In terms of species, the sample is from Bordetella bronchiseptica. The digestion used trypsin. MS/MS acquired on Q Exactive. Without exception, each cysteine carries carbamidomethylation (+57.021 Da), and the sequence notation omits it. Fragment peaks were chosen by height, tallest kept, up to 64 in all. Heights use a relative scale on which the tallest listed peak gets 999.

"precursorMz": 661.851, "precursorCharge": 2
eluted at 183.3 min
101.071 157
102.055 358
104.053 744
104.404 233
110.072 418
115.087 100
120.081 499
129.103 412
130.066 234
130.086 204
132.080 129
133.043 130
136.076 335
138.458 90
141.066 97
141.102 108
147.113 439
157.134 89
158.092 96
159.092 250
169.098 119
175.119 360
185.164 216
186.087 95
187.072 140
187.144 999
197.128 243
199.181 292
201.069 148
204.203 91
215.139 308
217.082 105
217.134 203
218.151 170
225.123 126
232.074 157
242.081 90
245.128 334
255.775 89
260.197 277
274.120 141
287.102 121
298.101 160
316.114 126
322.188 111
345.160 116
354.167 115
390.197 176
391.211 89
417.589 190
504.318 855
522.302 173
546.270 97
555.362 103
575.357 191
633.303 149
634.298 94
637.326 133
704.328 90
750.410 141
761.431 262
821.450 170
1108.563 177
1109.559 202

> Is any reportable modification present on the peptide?
No.

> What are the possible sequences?
TLTDAAIDAYLR [0.99]

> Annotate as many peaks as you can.
mz,ion
136.076,immonium Y
158.092,y1-NH3
175.119,y1
187.144,a2
197.128,b2-H2O
215.139,b2
522.302,y4
546.270,y10-NH3++
637.326,y5
750.410,y6
821.450,y7
1108.563,y10
1109.559,y10 iso1